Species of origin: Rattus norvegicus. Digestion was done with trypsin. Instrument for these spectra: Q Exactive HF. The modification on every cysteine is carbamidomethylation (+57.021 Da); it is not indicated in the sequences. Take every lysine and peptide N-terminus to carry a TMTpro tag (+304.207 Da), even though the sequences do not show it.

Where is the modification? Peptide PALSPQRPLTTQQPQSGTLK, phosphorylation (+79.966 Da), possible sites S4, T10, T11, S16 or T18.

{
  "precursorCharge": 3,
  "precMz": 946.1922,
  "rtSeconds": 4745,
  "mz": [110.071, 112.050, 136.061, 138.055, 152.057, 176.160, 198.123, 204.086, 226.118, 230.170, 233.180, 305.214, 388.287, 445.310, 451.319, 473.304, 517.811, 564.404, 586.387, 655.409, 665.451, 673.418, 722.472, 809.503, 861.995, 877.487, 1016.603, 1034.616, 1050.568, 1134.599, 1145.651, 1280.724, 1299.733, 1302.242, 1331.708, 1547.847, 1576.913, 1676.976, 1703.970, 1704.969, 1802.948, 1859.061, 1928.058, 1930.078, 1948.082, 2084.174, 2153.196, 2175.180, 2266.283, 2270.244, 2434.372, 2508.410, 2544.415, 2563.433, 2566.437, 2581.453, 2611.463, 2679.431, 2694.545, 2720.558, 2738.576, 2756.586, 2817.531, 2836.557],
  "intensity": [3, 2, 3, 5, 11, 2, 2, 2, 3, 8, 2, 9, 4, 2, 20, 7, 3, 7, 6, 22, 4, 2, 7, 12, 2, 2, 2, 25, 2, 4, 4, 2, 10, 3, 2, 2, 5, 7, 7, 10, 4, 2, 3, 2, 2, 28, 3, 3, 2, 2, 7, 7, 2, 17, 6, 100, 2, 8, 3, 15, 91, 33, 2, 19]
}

Localized to S4: PALS[+79.9663]PQRPLTTQQPQSGTLK. What is seen for b7 at 1134.599, y14 at 1859.061 and y16 at 2084.174 fits S4 and does not fit T10. On the basis of b7 at 1134.599, y14 at 1859.061 and y16 at 2084.174, the site that fits is S4, not T11. What is seen for y5 at 809.503, y7 at 1034.616 and y16 at 2084.174 fits S4 and does not fit S16.

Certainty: 0.95
Explained peaks:
- 2084.174: y16
- 1034.616: y7
- 655.409: b4-H3PO4
- 451.319: y1
- 2836.557: precursor
- 809.503: y5
- 1704.969: b13-H3PO4
- 305.214: tag ion
- 722.472: y4
- 564.404: y2
- 473.304: b2
- 586.387: b3
- 1576.913: b12-H3PO4
- 1802.948: b13
- 1145.651: y8-NH3
- 1134.599: b7
- 665.451: y3
- 517.811: y7(2+)
- 2175.180: b18-H3PO4
- 2153.196: y17-H3PO4
- 2266.283: y18-H3PO4
- 1859.061: y14
- 1930.078: b15-H3PO4
- 1016.603: y7-H2O
- 445.310: a2